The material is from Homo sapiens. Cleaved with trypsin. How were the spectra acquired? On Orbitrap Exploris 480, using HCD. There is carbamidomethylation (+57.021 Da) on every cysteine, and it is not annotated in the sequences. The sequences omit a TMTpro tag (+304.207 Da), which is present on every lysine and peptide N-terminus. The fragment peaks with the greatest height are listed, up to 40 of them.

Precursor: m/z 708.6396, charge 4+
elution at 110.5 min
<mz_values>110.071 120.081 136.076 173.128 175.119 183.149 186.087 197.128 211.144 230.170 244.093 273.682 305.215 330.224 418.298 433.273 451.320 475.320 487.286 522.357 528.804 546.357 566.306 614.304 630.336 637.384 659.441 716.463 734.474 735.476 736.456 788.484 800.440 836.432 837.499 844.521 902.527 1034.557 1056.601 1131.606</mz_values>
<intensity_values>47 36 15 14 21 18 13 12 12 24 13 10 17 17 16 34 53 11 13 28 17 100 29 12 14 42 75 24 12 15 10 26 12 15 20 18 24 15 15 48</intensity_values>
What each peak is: 175.119 is y1, 800.440 is y6, 1034.557 is y8, 1131.606 is y9, 566.306 is y9^2, 433.273 is b1, 546.357 is b2, 659.441 is b3, 788.484 is b4, 902.527 is b5, 183.149 is int PL-CO, 211.144 is int PL, 244.093 is int EN, 110.071 is immonium H, 120.081 is immonium F, 305.215 is tag ion
Assignment: QILENLSTSPLAEPPHFVEHIR
Estimated probability: 90%
PTMs: only the fixed ones; Molecular formula: C122[13C]7H204N32[15N]2O37; Mass error: -0.3 ppm; Matched intensity: 55%; Backbone bonds with an ion: 9 of 21; Residues whose order the peaks leave open: L6-E13, P15-H16, F17-I21